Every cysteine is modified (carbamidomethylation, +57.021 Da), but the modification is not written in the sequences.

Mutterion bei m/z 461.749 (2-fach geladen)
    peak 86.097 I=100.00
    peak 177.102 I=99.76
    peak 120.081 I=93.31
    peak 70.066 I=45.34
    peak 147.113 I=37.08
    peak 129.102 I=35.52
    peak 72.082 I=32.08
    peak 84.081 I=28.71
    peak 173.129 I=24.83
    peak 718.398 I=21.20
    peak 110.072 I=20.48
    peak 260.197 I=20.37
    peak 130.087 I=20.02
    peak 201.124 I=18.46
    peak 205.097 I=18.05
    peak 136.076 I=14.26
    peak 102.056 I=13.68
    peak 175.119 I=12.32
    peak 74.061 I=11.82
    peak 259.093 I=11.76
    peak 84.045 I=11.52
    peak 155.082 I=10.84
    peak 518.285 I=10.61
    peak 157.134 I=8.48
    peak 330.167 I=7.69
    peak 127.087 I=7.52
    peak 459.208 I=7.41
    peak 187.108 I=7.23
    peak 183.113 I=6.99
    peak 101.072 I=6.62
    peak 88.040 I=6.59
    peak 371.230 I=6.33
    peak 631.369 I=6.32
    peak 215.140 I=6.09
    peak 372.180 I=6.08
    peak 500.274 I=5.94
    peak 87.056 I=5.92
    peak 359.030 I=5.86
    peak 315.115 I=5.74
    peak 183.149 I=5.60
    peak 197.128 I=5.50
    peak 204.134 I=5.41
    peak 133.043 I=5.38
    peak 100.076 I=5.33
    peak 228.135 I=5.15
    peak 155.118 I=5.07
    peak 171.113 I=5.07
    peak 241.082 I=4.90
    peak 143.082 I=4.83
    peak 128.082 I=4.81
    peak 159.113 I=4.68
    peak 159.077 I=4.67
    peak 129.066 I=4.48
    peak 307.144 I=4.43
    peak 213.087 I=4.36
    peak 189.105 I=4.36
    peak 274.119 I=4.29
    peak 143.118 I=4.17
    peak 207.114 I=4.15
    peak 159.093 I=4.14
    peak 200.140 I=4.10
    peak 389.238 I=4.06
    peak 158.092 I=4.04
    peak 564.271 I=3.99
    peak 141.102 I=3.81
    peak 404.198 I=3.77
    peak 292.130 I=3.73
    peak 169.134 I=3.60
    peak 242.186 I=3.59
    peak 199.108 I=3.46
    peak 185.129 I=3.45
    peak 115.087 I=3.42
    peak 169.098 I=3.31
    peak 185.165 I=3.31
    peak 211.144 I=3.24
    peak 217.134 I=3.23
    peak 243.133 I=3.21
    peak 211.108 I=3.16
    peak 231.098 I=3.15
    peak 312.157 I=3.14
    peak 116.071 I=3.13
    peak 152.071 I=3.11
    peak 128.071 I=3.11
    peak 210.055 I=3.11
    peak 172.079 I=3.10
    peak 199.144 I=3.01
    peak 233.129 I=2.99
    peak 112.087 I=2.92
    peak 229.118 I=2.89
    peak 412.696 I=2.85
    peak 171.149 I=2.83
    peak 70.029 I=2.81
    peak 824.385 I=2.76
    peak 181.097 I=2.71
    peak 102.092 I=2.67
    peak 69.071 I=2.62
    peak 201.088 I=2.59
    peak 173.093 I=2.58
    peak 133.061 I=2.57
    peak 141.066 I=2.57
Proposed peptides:
- GFSLQ(deam)ELK | very strong
Modified residues: deamidation on Q5
Theoretical neutral mass: 921.4807 Da
Bond coverage: 6 of 7
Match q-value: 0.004
Fragment annotation: 86.097 (imm L/I) | 177.102 (a2) | 120.081 (imm F) | 147.113 (y1) | 129.102 (y1-H2O) | 84.081 (imm K-NH3) | 173.129 (int. SL-CO) | 718.398 (y6) | 260.197 (y2) | 130.087 (y1-NH3) | 201.124 (int. SL) | 205.097 (b2) | 102.056 (imm E) | 259.093 (int. Q(deam)E) | 84.045 (imm E-H2O) | 518.285 (y4) | 330.167 (int. SLQ(deam)) | 459.208 (int. SLQ(deam)E) | 183.113 (int. SL-H2O) | 371.230 (y3-H2O) | 631.369 (y5) | 215.140 (int. LQ(deam)-CO) | 372.180 (int. LQ(deam)E) | 500.274 (y4-H2O) | 241.082 (int. Q(deam)E-H2O) | 274.119 (b3-H2O) | 389.238 (y3) | 292.130 (b3) | 242.186 (y2-H2O) | 243.133 (int. LQ(deam)) | 231.098 (int. Q(deam)E-CO) | 312.157 (int. SLQ(deam)-H2O)

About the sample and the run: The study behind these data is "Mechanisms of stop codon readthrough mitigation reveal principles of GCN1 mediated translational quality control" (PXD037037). The study covers Caenorhabditis elegans and Homo sapiens. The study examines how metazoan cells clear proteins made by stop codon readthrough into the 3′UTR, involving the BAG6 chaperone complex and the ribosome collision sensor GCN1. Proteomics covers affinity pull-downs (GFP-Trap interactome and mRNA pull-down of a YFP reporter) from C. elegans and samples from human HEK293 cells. The digest was prepared with trypsin. Note that the data were acquired on Q Exactive HF with HCD fragmentation.